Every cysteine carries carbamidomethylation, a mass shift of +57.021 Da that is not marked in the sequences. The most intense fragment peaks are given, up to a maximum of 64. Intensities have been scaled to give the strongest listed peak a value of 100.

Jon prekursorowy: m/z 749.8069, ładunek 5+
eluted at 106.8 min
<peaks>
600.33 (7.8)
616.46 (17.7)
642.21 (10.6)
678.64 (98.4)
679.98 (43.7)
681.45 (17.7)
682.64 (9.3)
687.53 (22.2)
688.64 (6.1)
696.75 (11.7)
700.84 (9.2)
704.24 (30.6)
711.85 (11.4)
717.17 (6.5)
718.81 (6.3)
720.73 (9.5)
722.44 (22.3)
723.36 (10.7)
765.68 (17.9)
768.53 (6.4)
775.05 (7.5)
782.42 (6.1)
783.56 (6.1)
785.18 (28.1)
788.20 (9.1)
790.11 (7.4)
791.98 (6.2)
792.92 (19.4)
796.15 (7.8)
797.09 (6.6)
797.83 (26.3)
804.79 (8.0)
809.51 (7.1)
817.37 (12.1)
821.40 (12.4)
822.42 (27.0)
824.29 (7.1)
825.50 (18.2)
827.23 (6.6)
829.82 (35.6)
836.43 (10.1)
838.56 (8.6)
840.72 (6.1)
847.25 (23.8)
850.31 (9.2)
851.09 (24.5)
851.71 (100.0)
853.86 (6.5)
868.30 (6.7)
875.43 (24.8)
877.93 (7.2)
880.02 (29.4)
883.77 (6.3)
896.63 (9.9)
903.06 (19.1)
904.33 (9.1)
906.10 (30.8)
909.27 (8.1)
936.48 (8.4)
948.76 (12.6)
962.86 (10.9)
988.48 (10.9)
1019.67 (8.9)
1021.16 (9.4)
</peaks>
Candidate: DDLSEETIKSYLWKLLNSGRVVPGYGHAVLRKT
P(correct): 0.90
PTMs: none | Theoretical neutral mass: 3743.9999 Da | Explained intensity: 13% | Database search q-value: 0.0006 | Protein match: Probable citrate synthase, mitochondrial (cit1, Q10306) | Residues: 340-372 | Order not shown by the fragments: D1-K14, N17-H27, V29-T33
Marked peaks: y5 (616.46), y6 (687.53), y17^2+ (906.10), y18^2+ (962.86), y19^3+ (679.98), y6 isotope (688.64)

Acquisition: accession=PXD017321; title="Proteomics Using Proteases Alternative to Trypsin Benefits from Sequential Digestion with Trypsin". Origin (species): Schizosaccharomyces pombe OY26. Fragment spectra were generated by CID and measured on LTQ Orbitrap Elite. Fragment tolerance: 0.5 m/z.